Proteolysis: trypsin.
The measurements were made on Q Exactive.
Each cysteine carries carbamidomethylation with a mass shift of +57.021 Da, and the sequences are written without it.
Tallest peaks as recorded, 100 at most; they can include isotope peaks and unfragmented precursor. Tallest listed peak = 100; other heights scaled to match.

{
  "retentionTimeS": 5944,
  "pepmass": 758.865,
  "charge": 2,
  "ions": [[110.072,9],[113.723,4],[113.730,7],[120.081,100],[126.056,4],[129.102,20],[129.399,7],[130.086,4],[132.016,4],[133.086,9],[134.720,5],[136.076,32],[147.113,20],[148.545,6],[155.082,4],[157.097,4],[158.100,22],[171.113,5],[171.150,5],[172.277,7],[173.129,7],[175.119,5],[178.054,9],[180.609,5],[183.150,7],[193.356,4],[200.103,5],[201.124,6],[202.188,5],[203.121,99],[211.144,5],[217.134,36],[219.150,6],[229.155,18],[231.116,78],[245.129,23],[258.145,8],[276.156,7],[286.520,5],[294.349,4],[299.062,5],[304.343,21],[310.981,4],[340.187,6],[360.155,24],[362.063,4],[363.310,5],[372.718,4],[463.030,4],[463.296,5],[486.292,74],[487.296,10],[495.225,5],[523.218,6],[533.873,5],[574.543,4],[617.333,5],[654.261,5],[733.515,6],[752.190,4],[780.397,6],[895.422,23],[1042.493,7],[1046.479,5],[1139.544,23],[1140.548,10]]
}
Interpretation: MVFPFDYMPIEK (almost certain)
Modified residues: none; Calculated monoisotopic mass: 1515.7142 Da; Matched intensity: 71%; Measured neutral mass: 1515.715 Da
Explained peaks: 120.081 Imm-F | 129.102 y1-H2O | 130.086 y1-NH3 | 136.076 Imm-Y | 147.113 y1 | 183.150 PI-CO internal | 203.121 a2 | 211.144 PI internal | 217.134 FP-CO internal | 231.116 b2 | 245.129 FP internal | 258.145 y2-H2O | 276.156 y2 | 340.187 PIE internal | 360.155 PFD internal | 486.292 y4 | 487.296 y4 isotope | 523.218 PFDY internal | 617.333 y5 | 654.261 PFDYM internal | 780.397 y6 | 895.422 y7 | 1042.493 y8 | 1139.544 y9 | 1140.548 y9 isotope